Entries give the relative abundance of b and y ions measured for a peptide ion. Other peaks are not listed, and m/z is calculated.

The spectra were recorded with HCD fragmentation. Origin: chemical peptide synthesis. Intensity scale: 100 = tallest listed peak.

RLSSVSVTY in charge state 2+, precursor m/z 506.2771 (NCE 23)
182.081 74 y1
283.129 74 y2
365.216 5 b7^2+
382.197 2 y3
415.740 36 b8^2+
543.325 11 b5
630.357 16 b6
729.425 100 b7
830.473 58 b8

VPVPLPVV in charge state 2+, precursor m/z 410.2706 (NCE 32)
118.086 35 y1
197.128 28 b2
217.155 3 y2
296.197 18 b3
314.207 4 y3
393.250 17 b4
506.334 100 b5
603.386 8 b6
702.455 2 b7

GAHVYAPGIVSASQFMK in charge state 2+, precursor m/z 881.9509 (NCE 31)
147.113 3 y1
266.125 100 b3
278.153 5 y2
365.193 46 b4
425.222 6 y3
433.730 1 b9^2+
483.264 2 b10^2+
528.257 24 b5
553.280 7 y4
599.294 31 b6
640.312 13 y5
711.349 7 y6
753.368 2 b8
798.381 16 y7
817.922 2 y15^2+
866.452 5 b9
897.450 9 y8
965.520 2 b10
1010.534 2 y9
1067.555 4 y10
1164.608 63 y11
1235.645 18 y12
1398.709 26 y13
1497.777 7 y14

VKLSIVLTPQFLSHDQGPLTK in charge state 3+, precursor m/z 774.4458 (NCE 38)
147.113 45 y1
228.171 100 b2
248.160 64 y2
271.189 11 b5^2+
341.255 69 b3
428.287 16 b4
448.235 8 y8^2+
458.297 38 y4
515.319 55 y5
541.371 19 b5
621.828 8 y11^2+
640.439 14 b6
643.377 50 y6
734.383 61 y13^2+
758.404 72 y7
784.907 11 y14^2+
895.463 64 y8
982.495 88 y9
1095.579 49 y10
1242.648 57 y11
1467.759 74 y13
1568.807 18 y14
1681.891 9 y15

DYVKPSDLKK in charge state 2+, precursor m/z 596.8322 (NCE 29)
147.113 100 y1
275.208 4 y2
279.098 22 b2
378.166 9 b3
388.292 13 y3
408.253 5 y7^2+
457.787 6 y8^2+
506.261 2 b4
539.319 13 y9^2+
687.404 36 y6
805.373 12 b7
815.499 13 y7
914.567 6 y8
918.457 6 b8
1046.552 8 b9
1077.630 43 y9

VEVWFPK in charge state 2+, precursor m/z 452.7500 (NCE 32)
147.113 18 y1
229.118 47 b2
244.166 100 y2
328.187 3 b3
391.234 34 y3
577.313 17 y4
676.382 33 y5
805.424 21 y6

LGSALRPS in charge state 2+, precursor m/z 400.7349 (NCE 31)
106.050 4 y1
171.113 26 b2
203.103 10 y2
258.145 6 b3
272.166 2 y5^2+
315.682 2 y6^2+
329.182 2 b4
359.204 11 y3
472.288 38 y4
543.325 24 y5
598.367 4 b6
630.357 58 y6
687.378 100 y7

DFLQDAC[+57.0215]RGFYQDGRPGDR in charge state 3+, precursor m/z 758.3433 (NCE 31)
175.119 44 y1
222.614 2 y4^2+
263.103 28 b2
329.175 100 y6^2+
376.187 6 b3
386.688 2 y7^2+
444.220 15 y4
450.718 2 y8^2+
504.245 1 b4
532.235 2 b9^2+
605.769 1 b10^2+
619.272 1 b5
634.294 7 y11^2+
712.345 2 y12^2+
827.879 2 y14^2+
885.392 1 y15^2+
915.405 6 b15^2+
949.422 2 y16^2+
992.442 4 b17^2+
1006.441 3 b8
1049.955 24 b18^2+
1210.560 1 y10
1501.653 3 b12
1616.680 15 b13

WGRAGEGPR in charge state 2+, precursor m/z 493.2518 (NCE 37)
175.119 94 y1
244.108 11 b2
272.172 13 y2
329.193 100 y3
371.701 11 y7^2+
400.209 39 b3
471.246 8 b4
515.257 34 y5
528.268 14 b5
586.294 70 y6
657.310 46 b6
714.332 41 b7
811.385 16 b8

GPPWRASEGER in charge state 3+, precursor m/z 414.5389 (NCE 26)
155.081 6 b2
361.183 1 y3
495.741 5 y8^2+
544.268 100 y9^2+